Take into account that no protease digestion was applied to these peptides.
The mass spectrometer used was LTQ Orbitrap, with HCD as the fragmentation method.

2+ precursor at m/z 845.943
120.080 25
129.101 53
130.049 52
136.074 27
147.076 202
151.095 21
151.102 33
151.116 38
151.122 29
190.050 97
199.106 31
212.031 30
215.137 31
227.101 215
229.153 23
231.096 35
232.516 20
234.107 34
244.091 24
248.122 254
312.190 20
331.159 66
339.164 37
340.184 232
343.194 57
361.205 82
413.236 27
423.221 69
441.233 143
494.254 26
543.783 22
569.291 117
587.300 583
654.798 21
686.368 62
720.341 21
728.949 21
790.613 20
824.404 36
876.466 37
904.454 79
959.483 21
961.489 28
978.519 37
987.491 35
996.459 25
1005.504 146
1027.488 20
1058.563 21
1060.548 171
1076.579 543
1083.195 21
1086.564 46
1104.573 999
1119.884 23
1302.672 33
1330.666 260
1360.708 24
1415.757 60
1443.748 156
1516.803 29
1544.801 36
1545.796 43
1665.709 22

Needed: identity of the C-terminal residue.
Residue: glutamine (Q).

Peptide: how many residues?
15 residues long.

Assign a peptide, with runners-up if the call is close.
GSQQYRALTVPELTQ (very strong)

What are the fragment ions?
130.05 y1-NH3
136.07 imm(Y)
147.08 y1
199.11 int. PE-CO
215.14 int. LT
227.10 int. PE
231.10 y2-NH3
248.12 y2
340.18 int. PEL
343.19 y3-H2O
361.21 y3
441.23 int. PELT
494.25 b9-H2O 2+
543.78 b10-H2O 2+
569.29 y5-H2O
587.30 y5
686.37 y6
720.34 b6
876.47 a8
904.45 b8
987.49 b9-H2O
1005.50 b9
1076.58 a10
1086.56 b10-H2O
1104.57 b10
1302.67 a12
1330.67 b12
1415.76 a13
1443.75 b13
1516.80 a14
1544.80 b14
1545.80 b14 13C